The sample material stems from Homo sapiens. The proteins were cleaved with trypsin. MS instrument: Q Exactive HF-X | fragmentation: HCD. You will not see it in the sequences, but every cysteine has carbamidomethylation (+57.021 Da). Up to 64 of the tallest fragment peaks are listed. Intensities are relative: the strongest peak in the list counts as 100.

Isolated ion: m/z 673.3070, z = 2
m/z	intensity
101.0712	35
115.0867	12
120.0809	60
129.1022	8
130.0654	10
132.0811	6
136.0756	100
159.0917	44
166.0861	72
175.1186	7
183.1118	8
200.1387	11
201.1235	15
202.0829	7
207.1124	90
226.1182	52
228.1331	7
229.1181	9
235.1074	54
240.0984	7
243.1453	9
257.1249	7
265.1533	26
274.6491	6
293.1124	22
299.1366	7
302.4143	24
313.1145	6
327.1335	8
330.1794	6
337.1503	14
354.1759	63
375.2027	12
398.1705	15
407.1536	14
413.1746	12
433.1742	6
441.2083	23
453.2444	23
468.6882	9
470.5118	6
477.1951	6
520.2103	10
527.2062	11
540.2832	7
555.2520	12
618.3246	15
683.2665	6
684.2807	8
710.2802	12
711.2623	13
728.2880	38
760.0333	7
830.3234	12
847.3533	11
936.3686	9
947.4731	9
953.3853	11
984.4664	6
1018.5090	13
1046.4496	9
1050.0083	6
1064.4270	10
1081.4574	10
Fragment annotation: 166.09 y(1), 265.15 y(2), 618.32 y(5), 235.11 b(2), 398.17 b(3), 728.29 b(6), 1081.46 b(9), 375.20 y(3)-H2O, 710.28 b(6)-H2O, 711.26 b(6)-NH3, 936.37 b(8)-NH3, 1064.43 b(9)-NH3, 207.11 a(2), 200.14 internal QV-CO, 202.08 internal NS, 226.12 internal PQ, 228.13 internal QV, 257.12 internal QQ, 293.11 internal YE, 299.14 internal NSP, 327.13 internal YY, 354.18 internal PQQ, 407.15 internal YEN, 441.21 internal SPQQ, 453.24 internal PQQV, 101.07 imm Q, 120.08 imm F, 136.08 imm Y
Possible sequences:
* AYYENSPQQVF: 0.99
Modified residues: none
Calculated monoisotopic mass: 1344.5986 Da
Precursor error: +0.6 ppm
Bond coverage: 5 of 10
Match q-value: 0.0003
From protein: Complement C3 (C3, P01024)
Protein's organism: Homo sapiens
Observed mass: 1344.599 Da